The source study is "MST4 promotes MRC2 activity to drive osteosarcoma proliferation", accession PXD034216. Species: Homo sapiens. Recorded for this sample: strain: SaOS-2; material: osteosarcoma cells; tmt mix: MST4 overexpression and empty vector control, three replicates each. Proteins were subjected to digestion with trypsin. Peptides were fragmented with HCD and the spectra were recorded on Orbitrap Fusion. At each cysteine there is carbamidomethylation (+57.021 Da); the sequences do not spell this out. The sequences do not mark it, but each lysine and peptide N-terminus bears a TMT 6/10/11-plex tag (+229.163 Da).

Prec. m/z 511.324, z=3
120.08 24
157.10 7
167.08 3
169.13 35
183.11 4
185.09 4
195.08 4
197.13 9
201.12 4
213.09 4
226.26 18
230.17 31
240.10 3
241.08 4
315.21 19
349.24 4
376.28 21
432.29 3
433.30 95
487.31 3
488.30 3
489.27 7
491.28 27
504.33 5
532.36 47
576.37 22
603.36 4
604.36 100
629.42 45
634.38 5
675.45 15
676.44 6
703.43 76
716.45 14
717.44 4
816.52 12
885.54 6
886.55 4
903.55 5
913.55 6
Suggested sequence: FGGLVLSPVGK
Est. probability: 99%
Alternative assignments: none close
Taxon: Homo sapiens; Neutral mass: 1530.950 Da; Order not shown by the fragments: F1-G3
Annotation: 376.28 -> y1 | 433.30 -> y2 | 532.36 -> y3 | 629.42 -> y4 | 315.21 -> y4^2 | 716.45 -> y5 | 491.28 -> b3 | 604.36 -> b4 | 703.43 -> b5 | 816.52 -> b6 | 903.55 -> b7 | 885.54 -> b7-18 | 349.24 -> a1 | 576.37 -> a4 | 157.10 -> internal-VG | 167.08 -> internal-SP-18 | 169.13 -> internal-PV-28 | 183.11 -> internal-LS-18 | 185.09 -> internal-SP | 197.13 -> internal-PV | 201.12 -> internal-LS | 120.08 -> immonium F | 230.17 -> tag ion